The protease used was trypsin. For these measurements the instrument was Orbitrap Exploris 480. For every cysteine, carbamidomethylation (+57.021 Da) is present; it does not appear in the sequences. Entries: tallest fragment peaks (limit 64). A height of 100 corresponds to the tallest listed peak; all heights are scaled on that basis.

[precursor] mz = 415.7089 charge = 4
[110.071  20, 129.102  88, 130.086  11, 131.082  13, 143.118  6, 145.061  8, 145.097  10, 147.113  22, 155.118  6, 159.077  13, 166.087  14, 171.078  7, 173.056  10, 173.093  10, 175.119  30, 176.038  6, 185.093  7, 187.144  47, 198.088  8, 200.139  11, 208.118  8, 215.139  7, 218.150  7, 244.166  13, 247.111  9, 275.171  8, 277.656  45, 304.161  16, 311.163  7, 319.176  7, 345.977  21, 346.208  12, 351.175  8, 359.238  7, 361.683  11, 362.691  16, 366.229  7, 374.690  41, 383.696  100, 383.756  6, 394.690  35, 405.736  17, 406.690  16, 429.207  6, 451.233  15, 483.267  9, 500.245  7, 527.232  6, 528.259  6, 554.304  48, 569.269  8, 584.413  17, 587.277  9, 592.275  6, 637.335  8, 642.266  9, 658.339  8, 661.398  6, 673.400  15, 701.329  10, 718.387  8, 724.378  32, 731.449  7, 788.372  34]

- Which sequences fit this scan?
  {"AKN(deam)GAGSATLSM(ox)AHAGAK": 0.90}

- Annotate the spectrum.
  129.102  y1-H2O
554.304  y6
277.656  y6^2
394.690  y8^2
788.372  y8
724.378  y8-CH4SO
147.113  y1
110.071  immonium H
362.691  y8-CH4SO^2
451.233  y9^2
346.208  y4
200.139  b2
130.086  y1-NH3
483.267  y5
587.277  b7
569.269  b7-H2O
351.175  y7^2
275.171  y3
500.245  b6
218.150  y2
319.176  y7-CH4SO^2

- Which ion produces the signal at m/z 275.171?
  Assignment for m/z 275.171: y3, i.e. the last 3 residues (GAK), charge 1+.

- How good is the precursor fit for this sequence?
  The calculated m/z equals 415.7084; accordingly, the error equals +1.1 ppm.

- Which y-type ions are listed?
  y1, y2, y3, y4, y5, y6, y7, y8 and y9.